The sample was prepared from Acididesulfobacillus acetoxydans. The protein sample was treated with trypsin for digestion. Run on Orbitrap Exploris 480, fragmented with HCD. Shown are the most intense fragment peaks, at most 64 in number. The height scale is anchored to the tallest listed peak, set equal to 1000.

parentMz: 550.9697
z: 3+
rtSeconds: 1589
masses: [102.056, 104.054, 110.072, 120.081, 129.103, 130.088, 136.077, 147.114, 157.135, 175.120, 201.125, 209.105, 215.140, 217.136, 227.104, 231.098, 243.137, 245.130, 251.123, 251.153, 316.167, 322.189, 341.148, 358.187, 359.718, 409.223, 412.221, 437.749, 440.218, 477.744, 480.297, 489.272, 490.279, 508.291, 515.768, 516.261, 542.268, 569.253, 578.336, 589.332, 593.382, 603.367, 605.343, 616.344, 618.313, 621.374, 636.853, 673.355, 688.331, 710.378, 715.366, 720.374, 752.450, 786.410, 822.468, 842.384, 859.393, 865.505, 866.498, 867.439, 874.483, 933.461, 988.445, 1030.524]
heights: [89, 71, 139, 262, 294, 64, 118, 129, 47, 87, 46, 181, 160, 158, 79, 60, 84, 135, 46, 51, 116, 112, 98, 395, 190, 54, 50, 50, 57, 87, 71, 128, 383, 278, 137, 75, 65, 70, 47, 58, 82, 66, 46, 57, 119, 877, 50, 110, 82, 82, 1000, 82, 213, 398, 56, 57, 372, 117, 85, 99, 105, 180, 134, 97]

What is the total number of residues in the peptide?
Residue count: 15.

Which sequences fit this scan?
AHISVLPFAPENVEK (99%)

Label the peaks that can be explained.
mz,ion
102.06,immonium E
110.07,immonium H
120.08,immonium F
129.10,y1-H2O
130.09,y1-NH3
147.11,y1
201.13,internal IS
209.11,b2
217.14,internal PF-CO
227.10,internal PE
245.13,internal PF
251.15,internal HI
316.17,internal PFA
322.19,b3
341.15,internal PEN
358.19,y6++
359.72,b7++
409.22,b4
440.22,internal PENV
480.30,a5
489.27,y4
490.28,b5-H2O
508.29,b5
515.77,y9++
542.27,internal PFAPE
593.38,a6
603.37,b6-H2O
618.31,y5
621.37,b6
715.37,y6
786.41,y7
865.51,b8
1030.52,y9

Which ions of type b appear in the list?
b2, b3, b4, b5, b6, b7 and b8.

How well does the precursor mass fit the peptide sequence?
Error in ppm: +5.8 (calculated m/z 550.9665).